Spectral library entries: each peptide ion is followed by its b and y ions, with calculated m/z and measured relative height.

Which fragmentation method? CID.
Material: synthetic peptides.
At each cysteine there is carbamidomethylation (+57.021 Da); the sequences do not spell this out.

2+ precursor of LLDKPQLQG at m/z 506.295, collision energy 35
[
785.42 (100) [y7]
468.78 (90) [b8++]
808.49 (44) [b7]
227.18 (37) [b2]
470.30 (14) [b4]
542.29 (13) [y5]
695.41 (12) [b6]
204.10 (9) [y2]
342.20 (9) [b3]
670.39 (9) [y6]
404.75 (8) [b7++]
317.18 (5) [y3]
449.75 (4) [y8++]
898.50 (4) [y8]
]

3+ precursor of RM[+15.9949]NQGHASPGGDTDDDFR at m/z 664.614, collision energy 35
[
835.83 (100) [b16++]
322.19 (58) [y2]
449.70 (53) [b8++]
1094.44 (45) [y10]
547.72 (33) [y10++]
370.67 (26) [b6++]
406.19 (25) [b7++]
898.39 (20) [b8]
418.19 (16) [b3]
591.24 (13) [y11++]
603.27 (12) [b5]
1181.47 (12) [y11]
612.76 (10) [b12++]
768.32 (10) [y6]
997.39 (10) [y9]
720.80 (9) [b14++]
740.33 (9) [b6]
811.36 (9) [b7]
778.31 (8) [b15++]
552.24 (7) [y4]
437.21 (6) [y3]
526.74 (5) [b10++]
546.25 (5) [b4]
626.76 (5) [y12++]
883.34 (5) [y7]
940.36 (5) [y8]
498.23 (4) [b9++]
1252.51 (4) [y12]
442.18 (3) [y7++]
555.25 (3) [b11++]
695.29 (3) [y13++]
499.20 (2) [y9++]
909.36 (2) [b17++]
918.37 (1) [y17++]
]

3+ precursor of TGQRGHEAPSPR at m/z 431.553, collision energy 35
[
419.20 (100) [b8++]
456.26 (86) [y4]
425.71 (39) [y8++]
383.68 (32) [b7++]
527.29 (32) [y5]
319.16 (25) [b6++]
228.63 (11) [y4++]
656.34 (11) [y6]
637.32 (9) [b6]
397.20 (8) [y7++]
596.30 (8) [y11++]
359.20 (5) [y3]
567.79 (5) [y10++]
500.26 (4) [b5]
503.76 (4) [y9++]
272.17 (3) [y2]
467.73 (3) [b9++]
511.24 (3) [b10++]
264.15 (2) [y5++]
328.67 (2) [y6++]
559.77 (2) [b11++]
837.40 (2) [b8]
159.08 (1) [b2]
175.12 (1) [y1]
443.24 (1) [b4]
]

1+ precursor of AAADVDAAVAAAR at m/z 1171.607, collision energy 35
[
843.47 (100) [y9]
629.37 (92) [y7]
855.42 (6) [b10]
685.32 (5) [b8]
744.40 (5) [y8]
958.50 (5) [y10]
1029.53 (5) [y11]
614.28 (4) [b7]
784.38 (4) [b9]
558.34 (3) [y6]
1100.57 (3) [y12]
428.21 (2) [b5]
487.30 (2) [y5]
926.46 (2) [b11]
388.23 (1) [y4]
543.24 (1) [b6]
997.49 (1) [b12]
]

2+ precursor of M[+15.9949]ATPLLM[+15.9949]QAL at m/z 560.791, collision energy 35
[
801.45 (100) [y7]
478.23 (71) [y4]
643.35 (71) [b6]
219.08 (57) [b2]
320.13 (29) [b3]
530.26 (29) [b5]
790.38 (29) [b7]
591.32 (14) [y5]
918.44 (14) [b8]
]

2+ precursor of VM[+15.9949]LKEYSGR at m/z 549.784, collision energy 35
[
852.46 (100) [y7]
611.28 (76) [y5]
500.25 (59) [y8++]
739.37 (53) [y6]
482.24 (47) [y4]
426.73 (29) [y7++]
247.11 (24) [b2]
360.20 (18) [b3]
319.17 (12) [y3]
617.33 (12) [b5]
370.19 (6) [y6++]
]

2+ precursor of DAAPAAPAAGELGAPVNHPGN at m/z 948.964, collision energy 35
[
820.41 (100) [y18++]
1400.69 (89) [y15]
734.36 (57) [y7]
1163.57 (38) [b14]
862.42 (31) [y9]
855.93 (29) [y19++]
497.24 (23) [b6]
700.85 (23) [y15++]
736.36 (23) [b9]
1161.56 (23) [y12]
1035.51 (16) [b12]
805.40 (12) [y8]
975.50 (12) [y10]
1232.60 (9) [y13]
355.16 (8) [b4]
1092.53 (8) [b13]
922.43 (7) [b11]
1471.73 (7) [y16]
426.20 (5) [b5]
891.45 (5) [y20++]
1104.54 (5) [y11]
538.24 (4) [y5]
665.33 (4) [b8]
882.94 (4) [b20++]
1359.69 (3) [b16]
594.29 (2) [b7]
793.38 (2) [b10]
1303.64 (2) [y14]
1610.79 (2) [b18]
1639.82 (2) [y18]
1473.73 (1) [b17]
]

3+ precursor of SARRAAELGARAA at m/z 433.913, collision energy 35
[
445.25 (100) [y5]
558.34 (69) [y6]
371.70 (52) [b7++]
428.24 (24) [b8++]
492.27 (24) [b10++]
236.14 (14) [b4++]
388.23 (14) [y4]
493.28 (14) [y10++]
271.66 (10) [b5++]
307.18 (10) [b6++]
456.75 (10) [b9++]
605.84 (10) [b12++]
687.38 (10) [y7]
279.67 (7) [y6++]
317.19 (7) [y3]
758.42 (7) [y8]
829.45 (7) [y9]
]

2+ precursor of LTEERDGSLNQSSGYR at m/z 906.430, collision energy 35
[
1068.51 (100) [y10]
734.84 (78) [y13++]
744.35 (70) [b6]
670.32 (37) [y12++]
888.41 (24) [b8]
1183.53 (21) [y11]
811.37 (12) [y7]
569.27 (10) [y5]
629.33 (8) [b5]
1011.49 (8) [y9]
1243.59 (8) [b11]
1637.74 (8) [b15]
697.33 (7) [y6]
924.45 (7) [y8]
1115.53 (6) [b10]
799.36 (5) [y14++]
849.89 (5) [y15++]
482.24 (4) [y4]
1001.49 (4) [b9]
1330.62 (4) [b12]
1474.68 (4) [b14]
395.20 (3) [y3]
801.37 (3) [b7]
1417.66 (3) [b13]
819.37 (2) [b15++]
473.22 (1) [b4]
534.76 (1) [y10++]
622.30 (1) [b11++]
]